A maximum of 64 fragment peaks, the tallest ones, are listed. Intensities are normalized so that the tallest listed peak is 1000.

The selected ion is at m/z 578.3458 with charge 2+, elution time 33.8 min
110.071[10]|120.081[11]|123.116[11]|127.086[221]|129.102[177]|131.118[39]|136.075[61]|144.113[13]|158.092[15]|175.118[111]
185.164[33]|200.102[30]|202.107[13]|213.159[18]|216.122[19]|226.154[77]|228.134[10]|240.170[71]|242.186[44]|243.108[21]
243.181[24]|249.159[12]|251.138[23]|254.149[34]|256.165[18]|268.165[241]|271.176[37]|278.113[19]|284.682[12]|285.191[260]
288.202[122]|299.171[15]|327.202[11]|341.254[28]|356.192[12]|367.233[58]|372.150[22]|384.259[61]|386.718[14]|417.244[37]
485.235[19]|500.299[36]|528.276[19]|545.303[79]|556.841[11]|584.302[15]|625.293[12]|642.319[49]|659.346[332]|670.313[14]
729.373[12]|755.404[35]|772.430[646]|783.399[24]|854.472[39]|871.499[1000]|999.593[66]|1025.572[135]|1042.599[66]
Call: [+43.0058]-IKVLNQELR
Confidence in the match: 0.99
Could also be: n/a
Modified residues: carbamylation on the N-terminus
Theoretical neutral mass: 1154.6772 Da
Error: -0.1 ppm
Matched intensity: 79%
Protein: Apolipoprotein D (APOD, P05090)
Neutral mass: 1154.677 Da
Peak labels: 129.10 -> a1; 158.09 -> y1-NH3; 175.12 -> y1; 185.16 -> internal VL-CO; 213.16 -> internal VL; 228.13 -> internal LN; 240.17 -> b4-H2O++; 243.11 -> internal NQ; 268.17 -> b2-NH3; 271.18 -> y2-NH3; 285.19 -> b2; 288.20 -> y2; 327.20 -> internal VLN; 341.25 -> internal KVL; 356.19 -> internal LNQ; 367.23 -> b3-NH3; 372.15 -> internal NQE; 384.26 -> b3; 386.72 -> y6++; 417.24 -> y3; 485.24 -> internal LNQE; 500.30 -> y8++; 528.28 -> y4-NH3; 545.30 -> y4; 642.32 -> y5-NH3; 659.35 -> y5; 755.40 -> y6-NH3; 772.43 -> y6; 854.47 -> y7-NH3; 871.50 -> y7; 999.59 -> y8

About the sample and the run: The biological material was derived from Homo sapiens. Experimental condition: clinical group: histologically normal; time: adult; material: adrenal gland; extract: SDS-PAGE gel protein fractionation; method: gel fractionation, LTQ Orbitrap Velos; fraction: 19. Proteins were subjected to digestion with trypsin. Acquired with HCD fragmentation.